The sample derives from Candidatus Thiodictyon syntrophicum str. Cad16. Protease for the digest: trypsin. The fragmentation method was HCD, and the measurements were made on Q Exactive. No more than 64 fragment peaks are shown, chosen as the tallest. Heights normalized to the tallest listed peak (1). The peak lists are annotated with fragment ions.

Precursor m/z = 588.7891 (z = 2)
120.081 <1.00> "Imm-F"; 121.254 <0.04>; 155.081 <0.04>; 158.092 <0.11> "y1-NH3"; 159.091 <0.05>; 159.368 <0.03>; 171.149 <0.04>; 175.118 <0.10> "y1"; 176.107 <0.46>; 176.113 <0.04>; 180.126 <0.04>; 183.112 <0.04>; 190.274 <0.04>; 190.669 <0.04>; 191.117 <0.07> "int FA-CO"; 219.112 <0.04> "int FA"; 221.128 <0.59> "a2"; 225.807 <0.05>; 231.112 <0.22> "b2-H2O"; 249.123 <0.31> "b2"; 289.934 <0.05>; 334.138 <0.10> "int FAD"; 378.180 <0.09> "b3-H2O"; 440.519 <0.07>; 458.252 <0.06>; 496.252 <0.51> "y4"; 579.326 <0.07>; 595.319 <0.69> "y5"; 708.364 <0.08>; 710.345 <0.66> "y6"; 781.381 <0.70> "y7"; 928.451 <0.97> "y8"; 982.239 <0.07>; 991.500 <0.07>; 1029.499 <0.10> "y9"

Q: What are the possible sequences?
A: FTFADVASYR
Assignment confidence: 99%